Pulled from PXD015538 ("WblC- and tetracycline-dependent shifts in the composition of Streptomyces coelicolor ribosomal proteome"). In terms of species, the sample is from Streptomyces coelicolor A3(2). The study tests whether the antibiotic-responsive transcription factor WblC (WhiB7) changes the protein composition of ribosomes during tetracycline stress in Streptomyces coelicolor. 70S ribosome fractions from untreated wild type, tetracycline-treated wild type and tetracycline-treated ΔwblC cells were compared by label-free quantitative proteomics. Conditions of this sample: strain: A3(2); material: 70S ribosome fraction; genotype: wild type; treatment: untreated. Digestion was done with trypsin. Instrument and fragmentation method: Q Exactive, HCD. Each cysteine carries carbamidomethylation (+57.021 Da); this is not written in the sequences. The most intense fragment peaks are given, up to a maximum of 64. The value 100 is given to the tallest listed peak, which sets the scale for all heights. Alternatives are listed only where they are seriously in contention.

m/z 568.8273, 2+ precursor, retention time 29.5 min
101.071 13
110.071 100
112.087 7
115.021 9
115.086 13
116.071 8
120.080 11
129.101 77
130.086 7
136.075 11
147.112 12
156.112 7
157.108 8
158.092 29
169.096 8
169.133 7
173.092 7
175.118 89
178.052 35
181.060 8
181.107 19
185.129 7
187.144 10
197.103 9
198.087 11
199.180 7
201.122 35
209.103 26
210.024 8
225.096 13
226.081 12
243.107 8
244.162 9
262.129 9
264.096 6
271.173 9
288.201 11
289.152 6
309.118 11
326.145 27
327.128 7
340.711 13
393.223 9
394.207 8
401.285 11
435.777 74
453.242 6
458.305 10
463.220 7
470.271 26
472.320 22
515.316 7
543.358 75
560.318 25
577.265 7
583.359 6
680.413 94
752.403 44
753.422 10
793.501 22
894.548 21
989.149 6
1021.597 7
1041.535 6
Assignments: 175.118 [y1]; 288.201 [y2]; 401.285 [y3]; 472.320 [y4]; 543.358 [y5]; 680.413 [y6]; 340.711 [y6++]; 793.501 [y7]; 894.548 [y8]; 243.107 [b2]; 157.108 [y1-H2O]; 158.092 [y1-NH3]; 271.173 [y2-NH3]; 225.096 [b2-H2O]; 226.081 [b2-NH3]; 326.145 [b3-H2O]; 327.128 [b3-NH3]; 577.265 [b5-NH3]; 101.071 [a1]; 560.318 [parent-NH3++]; 181.107 [int. HA-CO]; 185.129 [int. AL]; 209.103 [int. HA]; 393.223 [int. IHAA]; 110.071 [Imm-H]; 112.087 [Imm-R-NH3]
Possible sequences:
1) QNTIHAALLR: 99%
Mods: none; Precursor mass error: -5.4 ppm; Matched intensity: 55%; Bond coverage: 8 of 9; Organism: Streptomyces coelicolor; Neutral mass: 1135.640 Da; Residues the ladder does not order: Q1-N2